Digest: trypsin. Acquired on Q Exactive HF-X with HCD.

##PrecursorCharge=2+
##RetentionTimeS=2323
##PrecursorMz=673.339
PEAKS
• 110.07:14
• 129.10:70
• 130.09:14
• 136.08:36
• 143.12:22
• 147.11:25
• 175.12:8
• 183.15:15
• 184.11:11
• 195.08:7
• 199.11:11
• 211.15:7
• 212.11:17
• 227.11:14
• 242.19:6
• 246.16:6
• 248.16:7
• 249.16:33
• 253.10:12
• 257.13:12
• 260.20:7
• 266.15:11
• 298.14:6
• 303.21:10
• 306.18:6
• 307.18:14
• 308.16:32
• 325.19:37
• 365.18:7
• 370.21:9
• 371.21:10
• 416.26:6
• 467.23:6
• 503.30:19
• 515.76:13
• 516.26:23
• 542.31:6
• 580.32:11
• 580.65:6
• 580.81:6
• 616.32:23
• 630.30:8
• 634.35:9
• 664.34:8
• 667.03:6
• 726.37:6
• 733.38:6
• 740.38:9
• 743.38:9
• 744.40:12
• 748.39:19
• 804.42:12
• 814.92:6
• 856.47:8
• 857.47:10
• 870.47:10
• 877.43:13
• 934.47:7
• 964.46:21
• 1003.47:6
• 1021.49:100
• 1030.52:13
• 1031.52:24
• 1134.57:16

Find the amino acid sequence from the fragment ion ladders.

At charge 2+, a precursor m/z of 673.339 gives a neutral mass of 1344.663 Da.

The y-ion series, read from the C-terminus, with a start of 19.018 (water plus a proton):
y1 175.12: +156.10 = R
y2 246.16: +71.04 = A
y4 416.26: +170.10 = tentatively A + V, or G + L/I, order unknown
y5 503.30: +87.04 = S
y6 634.35: +131.05 = M
y7 748.39: +114.04 = N
y8 877.43: +129.04 = E
y9 964.46: +87.03 = S
y10 1021.49: +57.03 = G
y11 1134.57: +113.08 = L/I
Going from the last y ion to the whole peptide (MH+): 211.10 = tentatively N + P, order unknown

Here is the b series, read from the N-terminus and starting from a proton (1.007):
b2 212.11: +211.10 = tentatively N + P, order unknown
b3 325.19: +113.08 = L/I

What the steps support is {211.10}LGSENMS{170.10}AR; they leave the rest open. L is written for L/I.

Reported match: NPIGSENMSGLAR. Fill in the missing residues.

211.10: NP, 211.096 by calculation
170.10: GL, 170.106 by calculation
Whole peptide: calculated 1344.646 Da, measured 1344.663.

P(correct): 99%
Labelled peaks:
| m/z | ion |
|---|---|
| 175.12 | y1 |
| 246.16 | y2 |
| 416.26 | y4 |
| 503.30 | y5 |
| 634.35 | y6 |
| 748.39 | y7 |
| 877.43 | y8 |
| 964.46 | y9 |
| 1021.49 | y10 |
| 1134.57 | y11 |
| 616.32 | y12^2+ |
| 212.11 | b2 |
| 325.19 | b3 |
| 1003.47 | y10-H2O |
| 195.08 | b2-NH3 |
| 307.18 | b3-H2O |
| 308.16 | b3-NH3 |
| 365.18 | b4-NH3 |
| 184.11 | a2 |
| 664.34 | precursor-H2O^2+ |
Apparently also in the isolation window: YIDHTLLKPEATEDQIK [z=3] - y1 147.11, y2 260.20, b5 630.30, y6 733.38, b6 743.38, y7 804.42, b7 856.47, y9 1030.52